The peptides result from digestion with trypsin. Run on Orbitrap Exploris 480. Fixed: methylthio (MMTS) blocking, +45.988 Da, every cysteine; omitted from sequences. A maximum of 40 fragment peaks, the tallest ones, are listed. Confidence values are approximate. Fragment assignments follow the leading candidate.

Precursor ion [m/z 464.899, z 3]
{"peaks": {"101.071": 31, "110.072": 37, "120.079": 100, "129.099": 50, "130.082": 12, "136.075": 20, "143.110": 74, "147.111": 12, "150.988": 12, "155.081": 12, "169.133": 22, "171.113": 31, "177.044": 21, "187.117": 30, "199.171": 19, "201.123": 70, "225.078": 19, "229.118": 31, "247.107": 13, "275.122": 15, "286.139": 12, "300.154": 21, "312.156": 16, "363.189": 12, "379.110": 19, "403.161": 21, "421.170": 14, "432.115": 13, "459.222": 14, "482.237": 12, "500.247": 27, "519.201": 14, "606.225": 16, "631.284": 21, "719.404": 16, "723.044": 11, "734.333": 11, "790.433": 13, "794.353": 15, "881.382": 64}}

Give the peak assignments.
110.07 [H immonium] | 136.08 [Y immonium] | 171.11 [b(2)] | 286.14 [b(3)] | 300.15 [int(ADL)] | 363.19 [y(3)] | 459.22 [prec-NH3+++] | 482.24 [y(4)-H2O] | 500.25 [y(4)] | 519.20 [int(SYMH)] | 631.28 [y(5)] | 794.35 [y(6)] | 881.38 [y(7)]

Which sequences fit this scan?
VADLLSYMHSKE
Assignment confidence: secure

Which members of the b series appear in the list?
b2 and b3.

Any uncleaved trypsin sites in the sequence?
1; cleavage was missed after K11.